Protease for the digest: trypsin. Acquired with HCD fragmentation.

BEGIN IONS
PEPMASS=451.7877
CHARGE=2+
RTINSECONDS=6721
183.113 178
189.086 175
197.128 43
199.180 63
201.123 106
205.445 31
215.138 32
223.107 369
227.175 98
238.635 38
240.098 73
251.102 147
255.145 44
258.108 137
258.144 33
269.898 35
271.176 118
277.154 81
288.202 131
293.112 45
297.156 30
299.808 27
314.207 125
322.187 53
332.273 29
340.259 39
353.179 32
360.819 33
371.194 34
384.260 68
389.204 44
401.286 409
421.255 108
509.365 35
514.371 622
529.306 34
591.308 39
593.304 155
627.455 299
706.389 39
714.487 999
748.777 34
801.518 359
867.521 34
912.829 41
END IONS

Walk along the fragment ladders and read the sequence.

The precursor at m/z 451.7877 with charge 2+ has a neutral mass of 901.561 Da.

y ladder from the C-terminus, baseline water + proton = 19.018:
y2 288.202: +269.184 = a gap, perhaps L/I + R
y3 401.286: +113.084 = L/I
y4 514.371: +113.085 = L/I
y5 627.455: +113.084 = L/I
y6 714.487: +87.032 = S
y7 801.518: +87.031 = S
Gap from the last y ion to MH+: 101.05 = T

b series, reading in from the N-terminus, initial value a proton (1.007):
b2 189.086: +188.079 = a gap, perhaps G + M, or S + T
b4 389.204: +200.118 = a gap, perhaps L/I + S, or T + V

Putting the steps together: TSSLLL<269.184>. This is not a full sequence. L is written for L/I.

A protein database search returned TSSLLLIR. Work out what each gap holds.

- IR: calculated 269.185, observed 269.184
Its calculated mass is 901.560 Da, and the precursor gives 901.561.

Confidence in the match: 99%
Labelled peaks:
714.487 → y(6)
514.371 → y(4)
401.286 → y(3)
801.518 → y(7)
627.455 → y(5)
183.113 → int SL-H2O
189.086 → b(2)
258.108 → b(3)-H2O
288.202 → y(2)
314.207 → int SLL
271.176 → y(2)-NH3
201.123 → int SL
227.175 → int LL
384.260 → y(3)-NH3
199.180 → int LL-CO
389.204 → b(4)
340.259 → int LLL
371.194 → b(4)-H2O